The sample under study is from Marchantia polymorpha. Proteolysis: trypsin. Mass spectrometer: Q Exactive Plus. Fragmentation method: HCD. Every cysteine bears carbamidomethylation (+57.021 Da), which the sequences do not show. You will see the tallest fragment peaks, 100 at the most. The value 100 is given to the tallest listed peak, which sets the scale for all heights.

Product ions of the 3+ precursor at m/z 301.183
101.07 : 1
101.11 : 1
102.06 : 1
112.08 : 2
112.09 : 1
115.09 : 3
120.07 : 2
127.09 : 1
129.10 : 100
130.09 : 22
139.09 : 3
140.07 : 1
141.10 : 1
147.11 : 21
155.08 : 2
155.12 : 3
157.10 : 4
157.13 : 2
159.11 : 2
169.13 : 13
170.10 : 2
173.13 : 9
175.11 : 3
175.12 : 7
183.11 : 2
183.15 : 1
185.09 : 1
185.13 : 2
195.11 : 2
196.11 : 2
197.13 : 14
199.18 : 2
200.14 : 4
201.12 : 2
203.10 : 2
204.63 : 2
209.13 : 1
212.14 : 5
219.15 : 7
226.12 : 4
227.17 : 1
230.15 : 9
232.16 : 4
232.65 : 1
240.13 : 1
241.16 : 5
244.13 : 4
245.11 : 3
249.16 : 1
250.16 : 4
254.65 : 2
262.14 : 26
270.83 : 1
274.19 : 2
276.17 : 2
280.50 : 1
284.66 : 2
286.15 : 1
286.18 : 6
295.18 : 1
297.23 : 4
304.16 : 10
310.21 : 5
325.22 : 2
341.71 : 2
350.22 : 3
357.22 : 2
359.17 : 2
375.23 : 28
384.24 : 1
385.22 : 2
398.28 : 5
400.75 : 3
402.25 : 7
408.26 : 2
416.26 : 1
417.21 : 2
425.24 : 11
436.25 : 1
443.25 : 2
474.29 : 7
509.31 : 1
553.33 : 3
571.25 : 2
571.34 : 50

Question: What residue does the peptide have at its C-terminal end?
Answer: Residue: lysine (K).

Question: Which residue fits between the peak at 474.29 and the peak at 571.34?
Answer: The peaks are 97.05 apart, matching proline (P) with residue mass 97.05.

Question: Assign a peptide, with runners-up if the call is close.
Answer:
1) TTKPVLDK | 99%

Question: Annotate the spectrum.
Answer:
mz,ion
101.11,Imm-K
129.10,y1-18
130.09,y1-17
147.11,y1
157.10,b3-18^2
175.11,a2
185.09,b2-18
203.10,b2
244.13,y2-18
245.11,y2-17
262.14,y2
286.18,y5^2
295.18,precursor-18^3
310.21,int(PVL)
325.22,int(KPV)
341.71,y6-17^2
350.22,y6^2
357.22,y3-18
375.23,y3
400.75,y7^2
425.24,int(PVLD)
474.29,y4
509.31,b5-18
553.33,y5-18
571.34,y5

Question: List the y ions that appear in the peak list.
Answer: y1, y2, y3, y4, y5, y6 and y7.

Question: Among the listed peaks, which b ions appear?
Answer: b2.

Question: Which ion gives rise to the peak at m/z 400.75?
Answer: Ion: y7^2. m/z: 400.75. Corresponds to the last 7 residues (TKPVLDK), charge 2+.